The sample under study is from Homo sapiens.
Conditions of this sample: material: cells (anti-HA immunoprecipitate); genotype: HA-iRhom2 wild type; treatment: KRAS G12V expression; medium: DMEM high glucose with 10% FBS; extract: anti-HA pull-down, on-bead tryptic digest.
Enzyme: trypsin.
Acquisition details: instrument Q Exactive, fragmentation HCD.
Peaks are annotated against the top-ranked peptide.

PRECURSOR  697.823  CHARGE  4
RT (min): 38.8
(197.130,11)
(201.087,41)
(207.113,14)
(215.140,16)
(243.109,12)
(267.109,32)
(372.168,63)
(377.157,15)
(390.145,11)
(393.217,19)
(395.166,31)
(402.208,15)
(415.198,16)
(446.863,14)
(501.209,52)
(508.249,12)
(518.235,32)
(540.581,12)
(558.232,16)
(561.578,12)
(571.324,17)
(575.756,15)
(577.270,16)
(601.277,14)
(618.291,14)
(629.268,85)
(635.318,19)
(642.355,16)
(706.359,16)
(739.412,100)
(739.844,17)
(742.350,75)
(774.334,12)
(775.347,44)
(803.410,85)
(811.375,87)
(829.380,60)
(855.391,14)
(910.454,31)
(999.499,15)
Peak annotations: y3 +M[+15.9949]VK 393.217; y5 +NQ 635.318; y6 +A 706.359; y7 +P 803.410; y7^2 402.208; b3 +AYH 372.168; b4 +E 501.209; b5 +Q 629.268; b6 +L 742.350; b7 +S 829.380; b7^2 415.198; b9 +VA 999.499; b10^2 +E[+21.9819] 575.756; b13^2 +ITN 739.844; b15^2 +AC[+57.0215] 855.391; y5-CH4SO 571.324; y5-NH3 618.291; y6-CH4SO 642.355; y7-CH4SO 739.412; b7-H2O 811.375; b8-H2O 910.454; a2 207.113; a5 601.277; int(IT-H2O) 197.130; int(IT) 215.140; int(NQ) 243.109; int(HE) 267.109; int(HEQ-H2O) 377.157; int(NQM[+15.9949]) 390.145; int(HEQ) 395.166; int(HEQL) 508.249; int(YHEQ) 558.232
Peptide candidates:
#1 AYHEQLSVAEITNAC[+57.0215]FEPANQM[+15.9949]VK with a sodium ion in place of a proton (+21.982 Da); the site is not settled (0.90)